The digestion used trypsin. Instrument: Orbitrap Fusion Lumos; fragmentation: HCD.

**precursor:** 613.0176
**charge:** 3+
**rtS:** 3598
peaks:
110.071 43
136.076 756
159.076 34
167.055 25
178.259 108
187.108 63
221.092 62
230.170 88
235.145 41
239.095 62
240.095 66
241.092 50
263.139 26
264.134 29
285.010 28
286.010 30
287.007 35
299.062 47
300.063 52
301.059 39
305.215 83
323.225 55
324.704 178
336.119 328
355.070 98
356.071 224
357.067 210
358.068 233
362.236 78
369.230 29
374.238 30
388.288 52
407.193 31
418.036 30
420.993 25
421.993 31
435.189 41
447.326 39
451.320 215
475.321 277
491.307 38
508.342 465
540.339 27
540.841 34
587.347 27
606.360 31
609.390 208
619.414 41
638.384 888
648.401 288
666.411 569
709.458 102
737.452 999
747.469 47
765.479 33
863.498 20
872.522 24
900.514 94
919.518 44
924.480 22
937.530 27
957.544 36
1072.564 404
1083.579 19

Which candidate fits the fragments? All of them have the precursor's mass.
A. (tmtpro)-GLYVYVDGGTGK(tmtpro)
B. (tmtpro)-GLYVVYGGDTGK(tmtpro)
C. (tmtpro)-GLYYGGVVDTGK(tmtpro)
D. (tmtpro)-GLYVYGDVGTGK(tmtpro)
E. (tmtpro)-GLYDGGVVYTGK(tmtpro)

Final answer: D, (tmtpro)-GLYVYGDVGTGK(tmtpro). Matching the b and y ions to the spectrum gives 10 for A, 7 for B, 6 for C, 13 for D and 6 for E.

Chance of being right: 0.99
Fragment annotation:
Y immonium	136.076
internal-GT	159.076
internal-YG	221.092
internal-YV-CO	235.145
internal-YV	263.139
tag ion	305.215
y4-H2O^2	324.704
internal-YGD	336.119
b1	362.236
y5-H2O^2	374.238
internal-VYGD	435.189
a2	447.326
y1	451.320
b2	475.321
y2	508.342
y3	609.390
b3	638.384
y4-H2O	648.401
y4	666.411
a4	709.458
b4	737.452
y5-H2O	747.469
y5	765.479
a5	872.522
b5	900.514
y7-H2O	919.518
y7	937.530
b6	957.544
b7	1072.564